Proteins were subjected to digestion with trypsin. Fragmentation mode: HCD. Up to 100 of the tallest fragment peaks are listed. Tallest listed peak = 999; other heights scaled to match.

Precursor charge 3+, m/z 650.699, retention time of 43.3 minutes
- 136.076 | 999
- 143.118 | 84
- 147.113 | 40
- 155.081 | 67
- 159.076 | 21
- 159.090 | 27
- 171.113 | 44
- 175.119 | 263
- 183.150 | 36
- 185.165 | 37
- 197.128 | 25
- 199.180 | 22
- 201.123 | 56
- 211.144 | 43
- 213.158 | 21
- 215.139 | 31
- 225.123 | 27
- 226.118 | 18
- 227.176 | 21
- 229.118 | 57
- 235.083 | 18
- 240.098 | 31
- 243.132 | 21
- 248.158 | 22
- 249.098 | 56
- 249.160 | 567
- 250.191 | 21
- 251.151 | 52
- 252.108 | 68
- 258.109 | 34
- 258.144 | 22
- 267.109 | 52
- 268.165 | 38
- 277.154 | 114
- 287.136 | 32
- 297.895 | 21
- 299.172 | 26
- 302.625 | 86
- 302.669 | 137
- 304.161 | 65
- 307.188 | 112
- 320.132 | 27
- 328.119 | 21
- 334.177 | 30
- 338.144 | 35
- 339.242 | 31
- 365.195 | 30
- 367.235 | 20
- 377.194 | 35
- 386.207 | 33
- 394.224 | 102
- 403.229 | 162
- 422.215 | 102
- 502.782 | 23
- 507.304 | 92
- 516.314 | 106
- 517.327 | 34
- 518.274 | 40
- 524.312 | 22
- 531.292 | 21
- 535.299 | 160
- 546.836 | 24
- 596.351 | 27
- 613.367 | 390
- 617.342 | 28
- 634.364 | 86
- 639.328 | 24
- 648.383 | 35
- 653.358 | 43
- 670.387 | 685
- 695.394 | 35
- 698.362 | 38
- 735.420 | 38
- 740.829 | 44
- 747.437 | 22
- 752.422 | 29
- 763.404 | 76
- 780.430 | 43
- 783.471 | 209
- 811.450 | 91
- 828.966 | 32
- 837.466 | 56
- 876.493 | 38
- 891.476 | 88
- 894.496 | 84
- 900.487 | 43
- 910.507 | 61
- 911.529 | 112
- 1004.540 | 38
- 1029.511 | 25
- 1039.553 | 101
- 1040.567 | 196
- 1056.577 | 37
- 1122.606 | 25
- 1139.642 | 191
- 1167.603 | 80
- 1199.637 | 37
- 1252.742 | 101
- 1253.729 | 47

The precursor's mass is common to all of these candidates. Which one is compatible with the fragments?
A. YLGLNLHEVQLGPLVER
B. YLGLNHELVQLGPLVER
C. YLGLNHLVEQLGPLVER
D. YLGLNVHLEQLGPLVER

It's C: YLGLNHLVEQLGPLVER. Count of matched b and y ions: 18 for A, 18 for B, 21 for C and 18 for D.

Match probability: 99%
Annotation: 175.119 = y1 | 304.161 = y2 | 403.229 = y3 | 516.314 = y4 | 613.367 = y5 | 307.188 = y5²⁺ | 670.387 = y6 | 783.471 = y7 | 911.529 = y8 | 1040.567 = y9 | 1139.642 = y10 | 695.394 = y12²⁺ | 752.422 = y13²⁺ | 837.466 = y15²⁺ | 277.154 = b2 | 334.177 = b3 | 698.362 = b6 | 811.450 = b7 | 910.507 = b8 | 1039.553 = b9 | 1167.603 = b10 | 287.136 = y2-NH3 | 386.207 = y3-NH3 | 653.358 = y6-NH3 | 894.496 = y8-NH3 | 1122.606 = y10-NH3 | 828.966 = y15-NH3²⁺ | 249.160 = a2 | 143.118 = internal LG-CO | 155.081 = internal GP | 171.113 = internal LG | 183.150 = internal PL-CO | 185.165 = internal LV-CO | 201.123 = internal VE-CO | 211.144 = internal PL | 213.158 = internal LV | 229.118 = internal VE | 240.098 = internal EQ-H2O | 251.151 = internal HL | 252.108 = internal NH | 258.109 = internal EQ | 268.165 = internal LGP | 299.172 = internal QLG | 365.195 = internal LNH | 367.235 = internal GPLV | 422.215 = internal GLNH | 136.076 = immonium Y